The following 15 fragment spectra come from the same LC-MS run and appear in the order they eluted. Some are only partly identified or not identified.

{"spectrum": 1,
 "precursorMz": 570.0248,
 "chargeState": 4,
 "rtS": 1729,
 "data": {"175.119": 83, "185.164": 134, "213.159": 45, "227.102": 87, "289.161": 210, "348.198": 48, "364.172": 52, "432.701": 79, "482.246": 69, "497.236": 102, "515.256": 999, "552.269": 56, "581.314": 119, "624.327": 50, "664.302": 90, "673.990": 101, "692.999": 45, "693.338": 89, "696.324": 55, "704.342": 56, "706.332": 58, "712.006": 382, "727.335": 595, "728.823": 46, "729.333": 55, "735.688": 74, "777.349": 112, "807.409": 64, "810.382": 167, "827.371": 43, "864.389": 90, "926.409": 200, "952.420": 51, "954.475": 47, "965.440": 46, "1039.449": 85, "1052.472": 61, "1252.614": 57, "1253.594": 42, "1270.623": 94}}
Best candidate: AAGGPNRVPEFQSTHPDPENR selected as M+1 (95%)
Molecular formula: C96H146N32O33 | Calculated mass: 2275.0730 Da | Bond coverage: 15 of 20 | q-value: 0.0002 | Order not shown by the fragments: P5-R7, F11-Q12, P16-D17, P18-E19
Fragment annotation:
- 175.119: y1
- 227.102: PE internal
- 289.161: y2
- 364.172: y6 2+
- 432.701: y7 2+
- 515.256: y4
- 624.327: b7
- 664.302: y11 2+
- 673.990: y17 3+
- 692.999: y18 3+
- 693.338: y18 3+ iso1
- 712.006: y19 3+
- 727.335: y6
- 728.823: y12 2+
- 735.688: y20 3+
- 777.349: y13 2+
- 864.389: y7
- 965.440: y8
- 1052.472: y9

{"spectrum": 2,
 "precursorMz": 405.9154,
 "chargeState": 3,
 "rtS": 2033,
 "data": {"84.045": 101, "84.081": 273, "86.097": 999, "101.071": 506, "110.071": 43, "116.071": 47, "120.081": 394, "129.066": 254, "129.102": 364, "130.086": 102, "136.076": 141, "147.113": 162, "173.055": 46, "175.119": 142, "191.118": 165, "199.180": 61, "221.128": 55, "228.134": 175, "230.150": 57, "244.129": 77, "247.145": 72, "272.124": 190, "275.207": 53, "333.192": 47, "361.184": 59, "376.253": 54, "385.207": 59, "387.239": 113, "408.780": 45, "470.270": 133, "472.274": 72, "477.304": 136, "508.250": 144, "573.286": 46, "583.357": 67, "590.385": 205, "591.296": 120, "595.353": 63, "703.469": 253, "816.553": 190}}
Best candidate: GAN(deam)GVILITTKK (95%)
Molecular formula: C54H98N14O17 | Calculated mass: 1214.7234 Da | Bond coverage: 8 of 11 | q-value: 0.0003 | Order not shown by the fragments: G1-A2, N3-V5
Fragment annotation:
- 84.081: immonium K-NH3
- 86.097: immonium L/I
- 101.071: a2
- 129.066: b2
- 129.102: y1-H2O
- 130.086: y1-NH3
- 147.113: y1
- 173.055: N(deam)G internal
- 230.150: y4-H2O 2+
- 272.124: N(deam)GV internal
- 275.207: y2
- 376.253: y3
- 385.207: N(deam)GVI internal
- 408.780: y7 2+
- 477.304: y4
- 590.385: y5
- 703.469: y6
- 816.553: y7

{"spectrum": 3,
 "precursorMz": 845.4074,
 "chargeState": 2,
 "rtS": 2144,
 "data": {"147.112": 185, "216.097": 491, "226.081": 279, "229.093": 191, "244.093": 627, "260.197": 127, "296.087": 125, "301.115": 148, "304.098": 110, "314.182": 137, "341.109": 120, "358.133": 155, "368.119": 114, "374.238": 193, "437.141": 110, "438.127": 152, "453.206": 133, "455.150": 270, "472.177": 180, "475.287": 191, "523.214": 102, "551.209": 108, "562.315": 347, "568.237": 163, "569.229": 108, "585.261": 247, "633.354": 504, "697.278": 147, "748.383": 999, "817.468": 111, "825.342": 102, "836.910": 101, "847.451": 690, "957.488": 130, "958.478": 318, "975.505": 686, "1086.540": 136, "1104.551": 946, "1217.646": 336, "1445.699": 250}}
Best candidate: NEGGNLEQVDASTNIK selected as M+1 (99%)
Molecular formula: C68H113N21O29 | Calculated mass: 1687.8013 Da | Bond coverage: 14 of 15 | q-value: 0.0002 | Order not shown by the fragments: N1-E2
Fragment annotation:
- 147.112: y1
- 216.097: a2
- 226.081: b2-H2O
- 229.093: GGN internal
- 244.093: b2
- 260.197: y2
- 301.115: b3
- 341.109: b4-NH3
- 358.133: b4
- 374.238: y3
- 455.150: b5-NH3
- 472.177: b5
- 475.287: y4
- 562.315: y5
- 568.237: b6-NH3
- 585.261: b6
- 633.354: y6
- 697.278: b7-NH3
- 748.383: y7
- 825.342: b8-NH3
- 847.451: y8
- 957.488: y9-H2O
- 958.478: y9-NH3
- 975.505: y9
- 1086.540: y10-H2O
- 1104.551: y10
- 1217.646: y11
- 1445.699: y14

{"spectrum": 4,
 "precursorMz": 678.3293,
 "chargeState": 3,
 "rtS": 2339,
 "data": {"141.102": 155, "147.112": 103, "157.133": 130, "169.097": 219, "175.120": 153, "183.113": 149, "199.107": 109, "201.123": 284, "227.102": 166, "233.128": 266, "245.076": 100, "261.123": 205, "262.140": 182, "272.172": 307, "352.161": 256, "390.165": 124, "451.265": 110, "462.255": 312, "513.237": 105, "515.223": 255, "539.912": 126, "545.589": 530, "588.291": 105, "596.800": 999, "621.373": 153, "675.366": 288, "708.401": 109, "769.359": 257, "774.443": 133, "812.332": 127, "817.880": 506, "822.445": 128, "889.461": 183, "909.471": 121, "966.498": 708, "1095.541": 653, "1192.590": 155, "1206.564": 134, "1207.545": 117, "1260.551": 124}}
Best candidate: EVPAPPAYPDKSFDNNRN selected as M+2 (60%); other (40%)
Fragment annotation:
- 201.123: a2
- 769.359: y13 2+
- 817.880: y14 2+
- 1206.564: y10

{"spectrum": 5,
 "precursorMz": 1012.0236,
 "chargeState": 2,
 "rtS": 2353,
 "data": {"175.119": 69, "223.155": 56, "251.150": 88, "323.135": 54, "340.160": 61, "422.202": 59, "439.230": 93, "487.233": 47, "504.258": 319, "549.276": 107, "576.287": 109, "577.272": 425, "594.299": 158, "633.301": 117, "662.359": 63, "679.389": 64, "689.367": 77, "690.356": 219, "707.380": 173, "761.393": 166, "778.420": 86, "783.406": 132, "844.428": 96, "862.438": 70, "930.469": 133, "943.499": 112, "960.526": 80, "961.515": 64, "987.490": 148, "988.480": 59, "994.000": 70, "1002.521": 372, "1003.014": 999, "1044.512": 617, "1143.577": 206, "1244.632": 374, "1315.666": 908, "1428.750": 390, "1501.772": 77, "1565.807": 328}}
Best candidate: QGATVHIATVGGPTVEPTMR selected as M+1 (99%)
Molecular formula: C86H144N26O28S | Calculated mass: 2021.0364 Da | Bond coverage: 11 of 19 | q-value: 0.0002 | Order not shown by the fragments: Q1-V5, P13-V15, P17-M19
Fragment annotation:
- 175.119: y1
- 223.155: HI-CO internal
- 251.150: HI internal
- 340.160: b4-H2O
- 439.230: b5-H2O
- 487.233: y4-NH3
- 504.258: y4
- 576.287: b6-H2O
- 577.272: b6-NH3
- 594.299: b6
- 633.301: y5
- 679.389: a7
- 689.367: b7-H2O
- 690.356: b7-NH3
- 707.380: b7
- 761.393: b8-NH3
- 778.420: b8
- 783.406: y15 2+
- 862.438: b9-NH3
- 930.469: y8
- 960.526: b10-H2O
- 961.515: b10-NH3
- 987.490: y9
- 1002.521: precursor-H2O 2+
- 1003.014: precursor-NH3 2+
- 1044.512: y10
- 1143.577: y11
- 1244.632: y12
- 1315.666: y13
- 1428.750: y14
- 1501.772: b16-NH3
- 1565.807: y15

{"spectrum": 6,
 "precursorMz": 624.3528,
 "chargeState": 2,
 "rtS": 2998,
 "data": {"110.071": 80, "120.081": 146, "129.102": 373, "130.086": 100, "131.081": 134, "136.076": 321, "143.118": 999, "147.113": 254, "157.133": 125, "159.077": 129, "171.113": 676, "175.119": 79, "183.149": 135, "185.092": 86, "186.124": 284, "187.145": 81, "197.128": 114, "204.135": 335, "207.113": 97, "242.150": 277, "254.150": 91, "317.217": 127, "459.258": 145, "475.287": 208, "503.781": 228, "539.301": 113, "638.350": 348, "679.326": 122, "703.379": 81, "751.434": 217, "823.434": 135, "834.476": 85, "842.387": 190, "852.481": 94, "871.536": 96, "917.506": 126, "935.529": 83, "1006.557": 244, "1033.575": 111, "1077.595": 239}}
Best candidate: GLAAT(-h2o)TLYGTLGK (75%); GLAATT(-h2o)LYGTLGK (15%)
Fragment annotation, assuming the first:
- 129.102: y1-H2O
- 130.086: y1-NH3
- 131.081: GT-CO internal
- 136.076: immonium Y
- 143.118: a2
- 147.113: y1
- 159.077: GT internal
- 171.113: b2
- 185.092: T(-h2o)T internal
- 186.124: y2-H2O
- 204.135: y2
- 242.150: b3
- 317.217: y3
- 459.258: y9-H2O 2+
- 475.287: y5
- 503.781: y10 2+
- 539.301: y11 2+
- 638.350: y6
- 751.434: y7
- 834.476: y8-H2O
- 852.481: y8
- 917.506: y9-H2O
- 1006.557: y10
- 1077.595: y11

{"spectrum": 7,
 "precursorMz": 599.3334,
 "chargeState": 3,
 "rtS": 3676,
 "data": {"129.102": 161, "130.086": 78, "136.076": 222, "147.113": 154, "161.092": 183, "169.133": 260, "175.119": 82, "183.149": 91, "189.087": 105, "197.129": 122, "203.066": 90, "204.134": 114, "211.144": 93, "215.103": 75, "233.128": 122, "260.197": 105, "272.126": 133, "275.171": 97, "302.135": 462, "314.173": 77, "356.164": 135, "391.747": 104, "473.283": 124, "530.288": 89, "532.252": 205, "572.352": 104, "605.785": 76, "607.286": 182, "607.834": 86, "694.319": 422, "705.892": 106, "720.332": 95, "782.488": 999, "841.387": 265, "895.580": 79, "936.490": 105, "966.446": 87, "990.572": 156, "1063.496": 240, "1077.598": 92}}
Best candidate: TSPVPVHSPLFMIEIK selected as M+1 (90%)
Molecular formula: C84H135N19O22S | Calculated mass: 1793.9750 Da | Bond coverage: 7 of 15 | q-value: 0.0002 | Order not shown by the fragments: T1-S2, P3-V4, P5-V6, P9-E14
Fragment annotation:
- 129.102: y1-H2O
- 130.086: y1-NH3
- 147.113: y1
- 161.092: a2
- 189.087: b2
- 260.197: y2
- 607.834: y10 2+
- 705.892: y12 2+
- 990.572: y8
- 1077.598: y9

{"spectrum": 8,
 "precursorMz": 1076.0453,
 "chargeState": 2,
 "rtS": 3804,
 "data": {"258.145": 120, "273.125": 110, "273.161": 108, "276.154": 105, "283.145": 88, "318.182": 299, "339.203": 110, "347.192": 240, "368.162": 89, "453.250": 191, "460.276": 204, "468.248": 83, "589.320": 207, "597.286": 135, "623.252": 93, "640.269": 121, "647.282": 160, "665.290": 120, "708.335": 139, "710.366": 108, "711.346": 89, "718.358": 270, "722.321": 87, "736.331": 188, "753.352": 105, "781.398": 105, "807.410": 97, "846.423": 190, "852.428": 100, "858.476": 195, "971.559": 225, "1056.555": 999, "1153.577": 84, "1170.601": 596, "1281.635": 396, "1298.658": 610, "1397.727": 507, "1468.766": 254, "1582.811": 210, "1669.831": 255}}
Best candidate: IGFYSNAVQNPLQEELAEK selected as M+1 (99%)
Molecular formula: C96H148N24O32 | Calculated mass: 2149.0691 Da | Bond coverage: 14 of 18 | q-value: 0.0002 | Order not shown by the fragments: I1-F3, P11-L12, E18-K19
Fragment annotation:
- 258.145: y2-H2O
- 276.154: y2
- 318.182: b3
- 339.203: PLQ internal
- 347.192: y3
- 368.162: GFY internal
- 460.276: y4
- 468.248: PLQE internal
- 589.320: y5
- 597.286: PLQEE internal
- 665.290: b6-NH3
- 718.358: y6
- 736.331: b7-NH3
- 753.352: b7
- 846.423: y7
- 852.428: b8
- 1056.555: y9
- 1153.577: y10-NH3
- 1170.601: y10
- 1281.635: y11-NH3
- 1298.658: y11
- 1397.727: y12
- 1468.766: y13
- 1582.811: y14
- 1669.831: y15

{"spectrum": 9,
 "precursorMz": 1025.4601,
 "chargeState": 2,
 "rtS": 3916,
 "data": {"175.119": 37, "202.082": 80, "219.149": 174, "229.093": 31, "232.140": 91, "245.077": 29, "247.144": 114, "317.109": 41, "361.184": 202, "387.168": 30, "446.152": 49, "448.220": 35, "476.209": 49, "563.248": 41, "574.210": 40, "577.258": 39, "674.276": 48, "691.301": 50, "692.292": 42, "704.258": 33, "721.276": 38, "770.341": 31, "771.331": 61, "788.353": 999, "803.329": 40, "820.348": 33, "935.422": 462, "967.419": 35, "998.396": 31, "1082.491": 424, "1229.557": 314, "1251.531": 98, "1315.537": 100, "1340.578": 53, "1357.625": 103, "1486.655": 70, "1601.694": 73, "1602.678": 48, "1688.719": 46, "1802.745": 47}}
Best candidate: FVNSDEQFFFPNTDEGR selected as M+1 (99%)
Molecular formula: C92H125N23O31 | Calculated mass: 2047.8912 Da | Bond coverage: 15 of 16 | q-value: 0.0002 | Order not shown by the fragments: F1-V2
Fragment annotation:
- 175.119: y1
- 202.082: NS internal
- 219.149: a2
- 232.140: y2
- 245.077: DE internal
- 247.144: b2
- 317.109: NSD internal
- 361.184: b3
- 446.152: NSDE internal
- 448.220: b4
- 476.209: y4
- 563.248: b5
- 577.258: y5
- 674.276: b6-H2O
- 691.301: y6
- 692.292: b6
- 770.341: y7-H2O
- 771.331: y7-NH3
- 788.353: y7
- 803.329: b7-NH3
- 820.348: b7
- 935.422: y8
- 967.419: b8
- 1082.491: y9
- 1229.557: y10
- 1357.625: y11
- 1486.655: y12
- 1601.694: y13
- 1688.719: b14
- 1802.745: y15

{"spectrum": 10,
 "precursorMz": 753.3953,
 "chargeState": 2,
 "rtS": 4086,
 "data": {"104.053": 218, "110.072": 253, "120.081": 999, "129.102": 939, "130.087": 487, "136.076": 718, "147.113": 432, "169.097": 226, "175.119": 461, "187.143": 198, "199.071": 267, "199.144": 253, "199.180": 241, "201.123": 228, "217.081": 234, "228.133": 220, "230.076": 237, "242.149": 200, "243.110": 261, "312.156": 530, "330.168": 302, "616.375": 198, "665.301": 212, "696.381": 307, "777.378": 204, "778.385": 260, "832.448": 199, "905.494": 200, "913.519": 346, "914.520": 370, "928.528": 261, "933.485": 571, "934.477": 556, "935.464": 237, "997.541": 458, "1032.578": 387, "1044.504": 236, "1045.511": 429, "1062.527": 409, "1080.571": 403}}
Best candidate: ESLIQGVIAMEGEK selected as M+2 (80%); other (20%)
Fragment annotation:
- 104.053: immonium M
- 129.102: y1-H2O
- 130.087: y1-NH3
- 147.113: y1
- 199.071: b2-H2O
- 217.081: b2
- 312.156: b3-H2O
- 330.168: b3
- 777.378: y7
- 778.385: y7 iso1
- 933.485: y9
- 1044.504: y10-NH3
- 1045.511: y10-NH3 iso1

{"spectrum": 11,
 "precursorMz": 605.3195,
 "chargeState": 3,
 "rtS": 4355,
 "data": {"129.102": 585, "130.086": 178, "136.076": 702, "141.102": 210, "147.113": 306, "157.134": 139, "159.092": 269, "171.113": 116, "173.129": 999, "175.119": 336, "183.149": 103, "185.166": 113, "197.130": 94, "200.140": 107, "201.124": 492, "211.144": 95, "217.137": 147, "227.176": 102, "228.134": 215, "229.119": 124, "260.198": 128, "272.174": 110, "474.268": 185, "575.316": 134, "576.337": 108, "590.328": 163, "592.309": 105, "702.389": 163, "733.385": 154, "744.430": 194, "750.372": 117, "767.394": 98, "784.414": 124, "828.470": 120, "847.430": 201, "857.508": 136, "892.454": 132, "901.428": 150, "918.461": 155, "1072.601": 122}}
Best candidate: TVLWEGTDHWDVLLK selected as M+2 (80%); other (20%)
Fragment annotation:
- 129.102: y1-H2O
- 130.086: y1-NH3
- 147.113: y1
- 159.092: immonium W
- 173.129: a2
- 201.124: b2
- 260.198: y2
- 592.309: y10 2+
- 847.430: y14-NH3 2+

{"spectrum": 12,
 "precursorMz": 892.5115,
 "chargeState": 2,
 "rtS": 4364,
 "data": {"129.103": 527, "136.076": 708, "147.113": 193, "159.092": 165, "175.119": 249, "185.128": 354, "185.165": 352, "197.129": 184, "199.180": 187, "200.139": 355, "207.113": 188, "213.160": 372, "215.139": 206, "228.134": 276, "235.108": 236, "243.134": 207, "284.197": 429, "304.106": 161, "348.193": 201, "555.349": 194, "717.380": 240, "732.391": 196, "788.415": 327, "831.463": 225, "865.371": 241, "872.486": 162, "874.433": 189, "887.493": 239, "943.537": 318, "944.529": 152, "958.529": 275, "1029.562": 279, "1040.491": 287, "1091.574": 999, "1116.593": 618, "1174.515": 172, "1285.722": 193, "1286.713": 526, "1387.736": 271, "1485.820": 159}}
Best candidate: IAVLTGLSAAVAGAEE(me)VAK (45%); IAVLTGLSAAVAGAE(me)EVAK (45%); other (10%)
Fragment annotation, assuming the first:
- 129.103: y1-H2O
- 147.113: y1
- 185.128: b2
- 200.139: y2-H2O
- 228.134: VAG internal
- 284.197: b3
- 555.349: b6
- 717.380: y7
- 788.415: y8
- 887.493: y9
- 958.529: y10
- 1029.562: y11
- 1116.593: y12
- 1286.713: y14
- 1387.736: y15

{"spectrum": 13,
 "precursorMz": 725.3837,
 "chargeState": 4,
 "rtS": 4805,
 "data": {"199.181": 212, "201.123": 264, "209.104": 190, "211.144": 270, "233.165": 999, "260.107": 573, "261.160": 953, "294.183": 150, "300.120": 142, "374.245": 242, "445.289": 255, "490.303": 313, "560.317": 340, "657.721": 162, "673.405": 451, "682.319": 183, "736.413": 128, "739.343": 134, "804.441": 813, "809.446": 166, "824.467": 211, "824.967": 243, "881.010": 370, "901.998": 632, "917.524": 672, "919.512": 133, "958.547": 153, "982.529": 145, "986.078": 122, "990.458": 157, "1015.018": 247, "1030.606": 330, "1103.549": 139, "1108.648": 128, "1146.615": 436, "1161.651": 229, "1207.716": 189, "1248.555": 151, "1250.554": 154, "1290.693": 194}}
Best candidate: IFIIGSTHPGPENLMEMLLMIDAAKR selected as M+1 (65%); IFLIGSTHPGPENLMEMLLMIDAAKR selected as M+1 (25%)
Fragment annotation, assuming the first:
- 233.165: a2
- 261.160: b2
- 374.245: b3
- 445.289: y4
- 560.317: y5
- 673.405: y6
- 804.441: y7
- 917.524: y8
- 1015.018: y18 2+
- 1030.606: y9
- 1161.651: y10
- 1290.693: y11

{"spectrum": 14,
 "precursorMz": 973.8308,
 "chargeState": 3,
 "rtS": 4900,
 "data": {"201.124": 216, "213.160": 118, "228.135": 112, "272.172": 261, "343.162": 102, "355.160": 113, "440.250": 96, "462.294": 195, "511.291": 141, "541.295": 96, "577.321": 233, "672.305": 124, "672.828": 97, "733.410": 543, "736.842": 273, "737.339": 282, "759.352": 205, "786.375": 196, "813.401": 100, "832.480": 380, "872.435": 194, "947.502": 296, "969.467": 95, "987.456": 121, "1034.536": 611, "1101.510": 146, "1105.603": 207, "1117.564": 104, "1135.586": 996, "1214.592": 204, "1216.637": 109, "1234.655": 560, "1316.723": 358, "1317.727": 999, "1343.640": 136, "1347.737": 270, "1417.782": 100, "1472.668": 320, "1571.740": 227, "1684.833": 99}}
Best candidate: SKVDDDVLDNLEEVLVTSDVGVDTTLK selected as M+1 (99%)
Molecular formula: C124H208N30O50 | Calculated mass: 2917.4656 Da | Bond coverage: 16 of 26 | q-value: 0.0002 | Order not shown by the fragments: S1-V7, G21-V22, T24-K27
Fragment annotation:
- 201.124: VT internal
- 213.160: VL internal
- 228.135: NL internal
- 343.162: LDN internal
- 462.294: y4
- 577.321: y5
- 733.410: y7
- 736.842: b13 2+
- 737.339: b13 2+ iso1
- 759.352: b7
- 786.375: b14 2+
- 832.480: y8
- 872.435: b8
- 947.502: y9
- 987.456: b9
- 1034.536: y10
- 1101.510: b10
- 1117.564: y11-H2O
- 1135.586: y11
- 1214.592: b11
- 1216.637: y12-H2O
- 1234.655: y12
- 1343.640: b12
- 1347.737: y13
- 1472.668: b13
- 1571.740: b14
- 1684.833: b15

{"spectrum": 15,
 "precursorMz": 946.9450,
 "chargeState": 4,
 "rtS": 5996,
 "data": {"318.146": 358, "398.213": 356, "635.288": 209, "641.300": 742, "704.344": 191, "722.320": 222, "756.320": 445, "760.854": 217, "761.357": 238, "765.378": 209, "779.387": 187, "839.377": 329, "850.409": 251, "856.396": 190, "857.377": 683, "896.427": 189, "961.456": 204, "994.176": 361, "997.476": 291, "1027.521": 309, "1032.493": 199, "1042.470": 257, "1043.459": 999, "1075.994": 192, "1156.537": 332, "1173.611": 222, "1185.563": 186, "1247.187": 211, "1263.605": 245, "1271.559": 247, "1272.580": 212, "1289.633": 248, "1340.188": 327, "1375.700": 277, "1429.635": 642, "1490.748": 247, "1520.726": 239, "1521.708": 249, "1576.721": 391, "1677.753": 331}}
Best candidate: ATYSTFKPFYGQEISAAMLTFGTDIWTN(deam)GADGGHK selected as M+1 (90%)
Molecular formula: C172H247N41O54S | Calculated mass: 3782.7563 Da | Bond coverage: 17 of 34 | Order not shown by the fragments: A1-G11, Q12-E13, G22-T23, G29-D31, G32-K35
Fragment annotation:
- 318.146: b3-H2O
- 398.213: y4
- 641.300: y7
- 722.320: PFYGQE internal
- 756.320: y8
- 760.854: b13 2+
- 761.357: b13 2+ iso1
- 839.377: y16 2+
- 857.377: y9
- 896.427: b16 2+
- 961.456: y18 2+
- 997.476: b18 2+
- 1032.493: y20 2+
- 1043.459: y10
- 1075.994: y21 2+
- 1156.537: y11
- 1263.605: b11
- 1271.559: y12
- 1429.635: y14
- 1520.726: b13
- 1576.721: y15
- 1677.753: y16

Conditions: Species sampled: Maribacter sp. MAR_2009_72. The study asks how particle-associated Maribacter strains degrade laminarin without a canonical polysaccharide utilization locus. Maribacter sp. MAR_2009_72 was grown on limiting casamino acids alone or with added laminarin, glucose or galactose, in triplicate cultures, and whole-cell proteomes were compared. The sample: strain: MAR_2009_72 (DSM 29384); material: cells; medium: HaHa_100V with 0.3 g/L casamino acids; treatment: galactose; dose: 2 g/L; time: harvest at OD600 0.25. Digestion: trypsin. Spectra from Q Exactive HF, fragmentation method HCD.